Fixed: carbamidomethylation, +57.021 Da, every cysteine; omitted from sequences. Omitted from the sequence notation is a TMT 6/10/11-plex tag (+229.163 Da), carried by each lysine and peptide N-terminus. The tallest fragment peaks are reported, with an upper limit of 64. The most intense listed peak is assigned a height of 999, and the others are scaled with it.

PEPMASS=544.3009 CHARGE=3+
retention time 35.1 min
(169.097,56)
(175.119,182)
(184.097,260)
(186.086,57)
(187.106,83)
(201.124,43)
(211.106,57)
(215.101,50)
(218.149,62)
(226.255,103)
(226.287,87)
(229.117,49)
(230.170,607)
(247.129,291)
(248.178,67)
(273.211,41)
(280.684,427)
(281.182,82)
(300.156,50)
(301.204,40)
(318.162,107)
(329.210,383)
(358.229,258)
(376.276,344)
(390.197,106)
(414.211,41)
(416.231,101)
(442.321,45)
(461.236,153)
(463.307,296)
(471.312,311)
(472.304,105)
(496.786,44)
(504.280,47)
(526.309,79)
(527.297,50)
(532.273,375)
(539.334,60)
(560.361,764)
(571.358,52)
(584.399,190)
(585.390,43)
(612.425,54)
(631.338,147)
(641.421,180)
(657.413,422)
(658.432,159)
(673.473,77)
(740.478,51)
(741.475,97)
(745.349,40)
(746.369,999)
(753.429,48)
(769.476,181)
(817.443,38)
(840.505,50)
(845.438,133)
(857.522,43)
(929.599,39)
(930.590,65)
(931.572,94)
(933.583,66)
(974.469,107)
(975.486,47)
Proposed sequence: CAAVDVEPPSK (99%)
Mods: only the fixed ones; Calculated monoisotopic mass: 1629.8802 Da; Precursor mass error: +0.4 ppm; Explained intensity: 58%; Cleavages seen: 10 of 10; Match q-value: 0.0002; Organism: Homo sapiens; Order not fixed by the main ion series: none
Fragment assignments:
- VD-CO internal, 187.106
- VE-CO internal, 201.124
- VE-H2O internal, 211.106
- VD internal, 215.101
- VE internal, 229.117
- whole tag, 230.170
- y3 2+, 280.684
- y4 2+, 329.210
- y1, 376.276
- b1, 390.197
- b2, 461.236
- y2, 463.307
- a3, 504.280
- b3, 532.273
- y3, 560.361
- b4, 631.338
- y4, 657.413
- b5, 746.369
- a6, 817.443
- b6, 845.438
- b7, 974.469

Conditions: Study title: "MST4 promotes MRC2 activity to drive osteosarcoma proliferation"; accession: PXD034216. In terms of species, the sample is from Homo sapiens. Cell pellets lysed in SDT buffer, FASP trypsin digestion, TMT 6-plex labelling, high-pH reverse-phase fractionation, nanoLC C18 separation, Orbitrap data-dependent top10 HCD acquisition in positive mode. Recorded for this sample: strain: SaOS-2; material: osteosarcoma cells; tmt mix: MST4 overexpression and empty vector control, three replicates each. For digestion, trypsin was used. Recorded with HCD fragmentation (instrument: Orbitrap Fusion).